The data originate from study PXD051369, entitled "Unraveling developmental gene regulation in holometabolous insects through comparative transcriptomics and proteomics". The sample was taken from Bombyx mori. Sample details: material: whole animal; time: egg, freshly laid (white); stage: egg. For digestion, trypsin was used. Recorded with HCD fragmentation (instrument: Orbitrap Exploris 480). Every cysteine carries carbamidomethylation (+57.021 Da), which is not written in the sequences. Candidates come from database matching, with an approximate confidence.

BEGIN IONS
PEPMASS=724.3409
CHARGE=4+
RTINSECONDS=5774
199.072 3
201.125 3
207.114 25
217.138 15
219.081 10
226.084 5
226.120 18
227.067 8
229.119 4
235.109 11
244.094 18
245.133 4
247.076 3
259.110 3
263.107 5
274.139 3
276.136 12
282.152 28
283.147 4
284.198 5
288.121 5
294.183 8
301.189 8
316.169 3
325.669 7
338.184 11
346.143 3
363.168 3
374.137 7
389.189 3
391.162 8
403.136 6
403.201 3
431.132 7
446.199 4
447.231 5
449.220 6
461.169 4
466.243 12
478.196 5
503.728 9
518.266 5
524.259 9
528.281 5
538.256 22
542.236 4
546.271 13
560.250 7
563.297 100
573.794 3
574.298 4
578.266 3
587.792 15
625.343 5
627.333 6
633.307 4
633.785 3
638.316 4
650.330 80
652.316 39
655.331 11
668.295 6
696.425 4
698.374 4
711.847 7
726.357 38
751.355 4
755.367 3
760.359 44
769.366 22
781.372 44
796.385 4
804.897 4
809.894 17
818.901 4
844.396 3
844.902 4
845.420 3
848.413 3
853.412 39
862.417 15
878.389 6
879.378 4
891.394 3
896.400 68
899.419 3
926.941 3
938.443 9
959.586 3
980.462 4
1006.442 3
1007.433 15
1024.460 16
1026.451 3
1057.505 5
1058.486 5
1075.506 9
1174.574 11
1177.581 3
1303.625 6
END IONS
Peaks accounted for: y2 +YR = 338.184, y3 +Q = 466.243, y4 +P = 563.297, y4^2 = 282.152, y5 +S = 650.330, y5^2 = 325.669, y6 +M = 781.372, y7 +D = 896.400, y8 +Q = 1024.460, b3 +AIV = 284.198, b4 +M[Dioxidation] = 447.231, b5 +A = 518.266, b6 +H = 655.331, b7 +A = 726.357, b9 +PD = 938.443, b10 +H = 1075.506, b10^2 = 538.256, b11 +V = 1174.574, b11^2 = 587.792, b12 +E = 1303.625, b12^2 = 652.316, b14^2 +FS = 769.366, b15^2 +V = 818.901, b15^3 = 546.271, b16^2 +S = 862.417, b19^2 +FQD = 1057.505, y3-NH3 = 449.220, y5-NH3 = 633.307, y7-H2O = 878.389, y7-NH3 = 879.378, y8-H2O = 1006.442, y8-NH3 = 1007.433, y8-H2O^2 = 503.728, b14-H2O^2 = 760.359, b15-H2O^2 = 809.894, b16-H2O^2 = 853.412, b17-H2O^2 = 926.941, a6 = 627.333, a7 = 698.374, internal VE-CO = 201.125, internal FS-CO = 207.114, internal MS = 219.081, internal PQ = 226.120, internal VE = 229.119, internal FS = 235.109, internal QD = 244.094, internal DM = 247.076, internal VM[Dioxidation] = 263.107, internal SVS = 274.139, internal FQ = 276.136, internal SFQ = 363.168, internal FQD = 391.162, internal SFQD = 478.196, internal PDHVE = 578.266
Peptide: AIVM[Dioxidation]AHAPDHVEFSVSFQDMSPQYR
Assignment confidence: good
PTMs: dioxidation on M4; Calculated monoisotopic mass: 2893.3163 Da; Mass error: +6.3 ppm; Explained intensity: 80%; Bonds covered: 19 of 24